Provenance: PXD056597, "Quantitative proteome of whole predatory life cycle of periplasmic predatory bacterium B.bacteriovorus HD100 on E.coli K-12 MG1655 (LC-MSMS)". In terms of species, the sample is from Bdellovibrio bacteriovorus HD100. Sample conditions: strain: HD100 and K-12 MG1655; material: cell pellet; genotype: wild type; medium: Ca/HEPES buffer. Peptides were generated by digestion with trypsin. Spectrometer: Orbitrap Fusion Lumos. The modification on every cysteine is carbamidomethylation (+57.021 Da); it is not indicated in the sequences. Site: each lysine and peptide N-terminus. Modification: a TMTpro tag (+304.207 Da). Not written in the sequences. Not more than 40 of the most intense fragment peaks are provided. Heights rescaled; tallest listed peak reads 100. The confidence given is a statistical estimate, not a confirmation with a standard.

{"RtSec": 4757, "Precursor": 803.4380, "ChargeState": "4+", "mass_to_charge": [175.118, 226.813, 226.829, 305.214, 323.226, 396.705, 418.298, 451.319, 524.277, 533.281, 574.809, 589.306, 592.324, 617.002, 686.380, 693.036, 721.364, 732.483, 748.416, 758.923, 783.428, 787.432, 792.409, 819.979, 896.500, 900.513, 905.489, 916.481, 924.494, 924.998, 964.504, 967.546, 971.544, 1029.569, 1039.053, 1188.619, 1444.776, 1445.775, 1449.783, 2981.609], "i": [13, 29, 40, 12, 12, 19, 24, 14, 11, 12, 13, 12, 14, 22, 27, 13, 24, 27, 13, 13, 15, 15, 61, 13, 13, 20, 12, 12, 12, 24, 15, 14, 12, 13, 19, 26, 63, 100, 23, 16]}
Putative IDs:
  TDAEALTSLKDQQAVAIQM(ox)HFLR, 90%
Modified residues: oxidation on M19; Formula: C128[13C]14H234N34[15N]4O43S; Theoretical neutral mass: 3209.7364 Da; Intensity explained: 21%; Bonds covered: 6 of 22; Protein: Chalcone isomerase domain-containing protein (Bd1761, Q6MM80); Neutral mass: 3209.723 Da
Fragment annotation: y1 175.118; b3 592.324; b4 721.364; b5 792.409; b6 905.489; b10^2+ 819.979; y6-CH4SO 783.428; y8-CH4SO 967.546; whole tag 305.214